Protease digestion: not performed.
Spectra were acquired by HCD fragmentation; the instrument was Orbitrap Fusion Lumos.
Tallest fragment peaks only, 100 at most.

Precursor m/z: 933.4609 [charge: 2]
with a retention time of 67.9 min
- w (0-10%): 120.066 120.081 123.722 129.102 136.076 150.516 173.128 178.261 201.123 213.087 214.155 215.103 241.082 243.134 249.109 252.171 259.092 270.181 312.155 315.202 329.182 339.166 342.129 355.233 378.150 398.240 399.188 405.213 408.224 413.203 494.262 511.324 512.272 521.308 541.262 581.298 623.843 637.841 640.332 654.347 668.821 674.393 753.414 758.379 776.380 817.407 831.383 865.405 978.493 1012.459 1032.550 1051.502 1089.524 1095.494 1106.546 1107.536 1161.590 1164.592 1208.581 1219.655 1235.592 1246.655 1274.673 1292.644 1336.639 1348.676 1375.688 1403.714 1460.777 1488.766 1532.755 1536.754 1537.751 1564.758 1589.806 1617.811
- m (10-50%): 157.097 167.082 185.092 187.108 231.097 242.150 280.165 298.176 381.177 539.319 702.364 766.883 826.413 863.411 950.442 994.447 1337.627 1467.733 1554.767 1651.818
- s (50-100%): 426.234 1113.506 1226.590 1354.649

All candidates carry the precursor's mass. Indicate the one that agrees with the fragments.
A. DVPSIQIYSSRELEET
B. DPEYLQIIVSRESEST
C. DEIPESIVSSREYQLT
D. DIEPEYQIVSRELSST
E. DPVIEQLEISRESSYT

The answer is A, DVPSIQIYSSRELEET. How many b and y ions match? 22 for A, 3 for B, 1 for C, 1 for D and 4 for E.

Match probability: 0.99
Fragment annotation:
y1+: 120.066
immonium Y: 136.076
internal PS-CO: 157.097
internal PS-H2O: 167.082
internal SI-CO: 173.128
internal PS: 185.092
a2+: 187.108
internal SI: 201.123
internal IQ-CO: 214.155
b2+: 215.103
y2-H2O+: 231.097
internal EE-H2O: 241.082
internal IQ: 242.150
internal EL: 243.134
y2+: 249.109
internal EE: 259.092
internal PSI-H2O: 280.165
internal PSI: 298.176
b3+: 312.155
internal SIQ: 329.182
internal IQI: 355.233
y3+: 378.150
b4-H2O+: 381.177
b4+: 399.188
internal QIY: 405.213
internal PSIQ: 426.234
b5-H2O+: 494.262
b5+: 512.272
internal PSIQI: 539.319
b6+: 640.332
y11-H2O++: 668.821
b7+: 753.414
y6+: 776.380
y14-H2O++: 817.407
y14++: 826.413
y7+: 863.411
y8+: 950.442
y9-H2O+: 1095.494
y9+: 1113.506
y10-H2O+: 1208.581
y10+: 1226.590
y11-H2O+: 1336.639
y11-NH3+: 1337.627
y11+: 1354.649
b12+: 1375.688
a13+: 1460.777
y12+: 1467.733
b13+: 1488.766
y13-H2O+: 1536.754
y13-NH3+: 1537.751
y13+: 1554.767
b14+: 1617.811
y14+: 1651.818